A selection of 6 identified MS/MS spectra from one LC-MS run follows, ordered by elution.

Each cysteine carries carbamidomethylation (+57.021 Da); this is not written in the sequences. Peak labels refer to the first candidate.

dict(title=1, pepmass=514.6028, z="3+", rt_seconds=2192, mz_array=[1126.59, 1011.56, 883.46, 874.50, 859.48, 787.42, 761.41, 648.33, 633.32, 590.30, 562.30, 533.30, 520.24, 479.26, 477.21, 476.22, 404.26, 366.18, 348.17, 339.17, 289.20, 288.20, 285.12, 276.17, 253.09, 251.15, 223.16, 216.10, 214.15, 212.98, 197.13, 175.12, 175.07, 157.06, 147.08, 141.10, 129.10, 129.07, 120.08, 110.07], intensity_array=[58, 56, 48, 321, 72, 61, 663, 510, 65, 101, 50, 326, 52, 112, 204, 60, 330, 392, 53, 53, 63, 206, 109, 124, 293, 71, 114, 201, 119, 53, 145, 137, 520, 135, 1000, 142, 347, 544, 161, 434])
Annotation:
y(3): 404.26
y(4): 533.30
y(5): 648.33
y(6): 761.41
y(7): 874.50
y(8): 1011.56
y(9): 1126.59
b(2): 175.07
y(1)-H2O: 129.10
b(2)-H2O: 157.06
b(3)-H2O: 285.12
a(2): 147.08
internal-SQ: 216.10
internal-HL-CO: 223.16
internal-HL: 251.15
internal-DH: 253.09
internal-IDH: 366.18
internal-IDHL: 479.26
H immonium: 110.07
Best hit: SSQIDHLLDETRK
Match confidence: near certain, 99%

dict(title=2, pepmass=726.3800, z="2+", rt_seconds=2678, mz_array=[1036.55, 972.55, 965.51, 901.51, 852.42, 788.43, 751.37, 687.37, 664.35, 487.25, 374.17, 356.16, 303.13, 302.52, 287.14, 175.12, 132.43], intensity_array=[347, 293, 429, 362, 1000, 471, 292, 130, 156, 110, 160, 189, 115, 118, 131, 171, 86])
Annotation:
y(1): 175.12
y(6): 664.35
y(7): 751.37
y(8): 852.42
y(9): 965.51
y(10): 1036.55
b(6): 487.25
b(9): 788.43
y(9)-CH4SO: 901.51
y(10)-CH4SO: 972.55
internal-SGAA: 287.14
internal-SSGA: 303.13
Best hit: ISSGAALTSATGM(ox)LR
Match confidence: very likely, 90%

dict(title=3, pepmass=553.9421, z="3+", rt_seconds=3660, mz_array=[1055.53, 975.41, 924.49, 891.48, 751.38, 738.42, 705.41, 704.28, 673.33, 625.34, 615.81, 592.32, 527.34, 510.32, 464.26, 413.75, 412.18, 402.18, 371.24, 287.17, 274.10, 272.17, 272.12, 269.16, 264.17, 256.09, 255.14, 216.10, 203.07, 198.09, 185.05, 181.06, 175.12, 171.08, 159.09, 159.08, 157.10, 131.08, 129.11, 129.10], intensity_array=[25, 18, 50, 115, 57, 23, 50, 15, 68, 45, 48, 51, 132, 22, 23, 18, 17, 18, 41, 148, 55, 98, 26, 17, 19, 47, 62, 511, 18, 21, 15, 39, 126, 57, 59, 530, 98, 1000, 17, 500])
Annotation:
y(1): 175.12
y(2): 272.17
y(3): 371.24
y(4): 527.34
y(4)++: 264.17
y(7)++: 413.75
y(11)++: 615.81
y(12)++: 673.33
y(14)++: 751.38
b(2): 159.08
b(3): 216.10
y(2)-NH3: 255.14
y(4)-NH3: 510.32
y(5)-NH3: 625.34
y(6)-NH3: 738.42
y(8)-NH3: 924.49
y(9)-NH3: 1055.53
b(3)-H2O: 198.09
b(5)-H2O: 412.18
a(2): 131.08
internal-GV-CO: 129.10
internal-GV: 157.10
internal-DS-H2O: 185.05
internal-DS: 203.07
internal-DSA-H2O: 256.09
internal-GVD: 272.12
internal-DSA: 274.10
R immonium: 129.11
Best hit: SAGVDSAMDALDRVPR
Match confidence: near certain, 99%

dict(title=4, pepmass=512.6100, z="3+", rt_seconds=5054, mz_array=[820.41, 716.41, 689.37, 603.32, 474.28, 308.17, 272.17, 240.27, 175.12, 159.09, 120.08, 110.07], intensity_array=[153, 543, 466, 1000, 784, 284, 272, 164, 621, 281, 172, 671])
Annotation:
y(1): 175.12
y(3): 474.28
y(4): 603.32
y(5): 716.41
b(3): 308.17
b(7): 689.37
b(8): 820.41
H immonium: 110.07
W immonium: 159.09
Best hit: AVHPLNGMLEWLR
Match confidence: near certain, 99%

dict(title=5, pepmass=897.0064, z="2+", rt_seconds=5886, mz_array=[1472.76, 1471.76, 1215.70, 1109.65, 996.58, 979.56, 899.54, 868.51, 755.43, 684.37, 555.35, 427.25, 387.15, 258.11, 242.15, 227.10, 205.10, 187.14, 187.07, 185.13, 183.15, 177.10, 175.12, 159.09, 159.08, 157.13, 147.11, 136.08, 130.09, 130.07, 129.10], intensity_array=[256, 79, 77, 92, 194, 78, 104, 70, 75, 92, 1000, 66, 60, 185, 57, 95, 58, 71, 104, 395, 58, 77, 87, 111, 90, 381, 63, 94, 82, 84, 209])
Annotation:
y(1): 147.11
y(5): 555.35
y(7): 755.43
y(8): 868.51
y(9): 996.58
y(10): 1109.65
b(2): 185.13
y(1)-H2O: 129.10
y(1)-NH3: 130.09
y(9)-NH3: 979.56
a(2): 157.13
internal-EP: 227.10
internal-IQ: 242.15
internal-VDGD: 387.15
Best hit: AIVDGDLIQLAEPPTLK
Match confidence: very likely, 90%

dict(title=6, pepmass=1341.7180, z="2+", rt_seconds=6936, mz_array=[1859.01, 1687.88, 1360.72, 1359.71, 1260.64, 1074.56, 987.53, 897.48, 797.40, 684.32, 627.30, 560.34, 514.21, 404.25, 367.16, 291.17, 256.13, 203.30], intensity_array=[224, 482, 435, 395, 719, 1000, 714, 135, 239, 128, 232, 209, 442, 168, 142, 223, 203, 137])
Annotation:
y(3): 291.17
y(4): 404.25
y(6): 560.34
y(10): 987.53
y(11): 1074.56
y(12): 1260.64
y(13): 1359.71
y(16): 1687.88
internal-PAS: 256.13
internal-PASEE: 514.21
internal-PASEEL: 627.30
y(13) isotope: 1360.72
Best hit: VVPASEELGISQIVWSPMAQGVLSGK
Match confidence: very likely, 90%

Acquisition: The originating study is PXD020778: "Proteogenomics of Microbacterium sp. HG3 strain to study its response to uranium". Origin (species): Microbacterium sp. The proteins were cleaved with trypsin. Instrument = Q Exactive HF.